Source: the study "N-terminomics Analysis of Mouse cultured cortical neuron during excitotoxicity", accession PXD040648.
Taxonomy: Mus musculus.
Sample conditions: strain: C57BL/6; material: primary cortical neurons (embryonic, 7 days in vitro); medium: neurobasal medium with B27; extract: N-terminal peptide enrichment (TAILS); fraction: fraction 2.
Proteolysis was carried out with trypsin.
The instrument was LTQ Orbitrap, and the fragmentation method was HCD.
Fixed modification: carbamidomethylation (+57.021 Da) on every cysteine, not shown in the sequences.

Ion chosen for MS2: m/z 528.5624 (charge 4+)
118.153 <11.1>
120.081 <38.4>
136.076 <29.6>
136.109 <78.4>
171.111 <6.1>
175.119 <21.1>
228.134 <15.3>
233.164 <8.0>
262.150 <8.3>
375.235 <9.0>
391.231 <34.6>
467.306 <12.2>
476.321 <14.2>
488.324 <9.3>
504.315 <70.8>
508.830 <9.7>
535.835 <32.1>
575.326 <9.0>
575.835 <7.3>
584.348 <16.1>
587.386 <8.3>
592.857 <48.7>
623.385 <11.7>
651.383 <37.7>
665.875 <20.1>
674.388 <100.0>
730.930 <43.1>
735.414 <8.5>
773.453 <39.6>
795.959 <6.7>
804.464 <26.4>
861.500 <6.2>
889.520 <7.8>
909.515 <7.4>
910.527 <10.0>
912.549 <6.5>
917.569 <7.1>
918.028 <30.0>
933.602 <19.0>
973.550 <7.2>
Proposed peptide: (me2+4)-MIGGLFIYNHK(me2+4)GEVLISR (fairly high)
Modifications: a deuterated dimethyl label on the N-terminus and a deuterated dimethyl label on K11; Calculated mass: 2110.2213 Da; Backbone bonds with an ion: 15 of 17
Fragment annotation: 120.081 imm. F; 136.076 imm. Y; 136.109 a1; 171.111 internal-IG; 175.119 y1; 228.134 internal-IGG; 262.150 y2; 375.235 y3; 391.231 b4; 467.306 y8++; 476.321 a5; 488.324 y4; 504.315 b5; 535.835 y9++; 575.326 internal-YNHK(me2+4); 584.348 y10-NH3++; 587.386 y5; 592.857 y10++; 623.385 a6; 651.383 b6; 665.875 y11-NH3++; 674.388 y11++; 730.930 y12++; 773.453 y7; 804.464 y13++; 889.520 y15++; 909.515 b8-H2O; 918.028 y16++; 933.602 y8